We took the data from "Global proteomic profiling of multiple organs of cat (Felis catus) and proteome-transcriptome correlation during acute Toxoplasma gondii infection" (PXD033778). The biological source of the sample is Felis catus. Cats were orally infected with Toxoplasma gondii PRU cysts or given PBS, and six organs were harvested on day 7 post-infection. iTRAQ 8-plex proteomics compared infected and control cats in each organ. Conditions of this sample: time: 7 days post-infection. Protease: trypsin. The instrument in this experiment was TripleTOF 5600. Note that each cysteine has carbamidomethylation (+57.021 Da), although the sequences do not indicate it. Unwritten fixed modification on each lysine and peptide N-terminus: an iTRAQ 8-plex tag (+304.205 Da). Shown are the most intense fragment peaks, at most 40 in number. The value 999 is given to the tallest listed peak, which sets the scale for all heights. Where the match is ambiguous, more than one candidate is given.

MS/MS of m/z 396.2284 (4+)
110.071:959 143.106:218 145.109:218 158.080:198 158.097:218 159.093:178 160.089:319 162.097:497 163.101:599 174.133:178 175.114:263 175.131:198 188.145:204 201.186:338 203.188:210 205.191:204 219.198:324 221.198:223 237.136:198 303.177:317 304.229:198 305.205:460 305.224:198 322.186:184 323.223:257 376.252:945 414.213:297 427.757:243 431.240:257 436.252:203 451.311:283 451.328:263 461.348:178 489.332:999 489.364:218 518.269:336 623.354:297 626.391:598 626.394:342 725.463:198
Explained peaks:
303.177  y2 +QR
431.240  y3 +Q
518.269  y4 +S
376.252  b1 +A
489.332  b2 +L
626.394  b3 +H
725.463  b4 +V
427.757  b5^2+ +E
414.213  y3-NH3
110.071  Imm-H
Proposed peptide: ALHVELPSQQR, probability 99%
Modified residues: only the fixed ones | Error: -6.1 ppm | Matched intensity: 38% | Backbone bonds with an ion: 8 of 10 | Source protein: C2 domain-containing protein (UVRAG, A0ABI8A1K9) | Position in protein: 30-40 | Precursor neutral mass: 1580.884 Da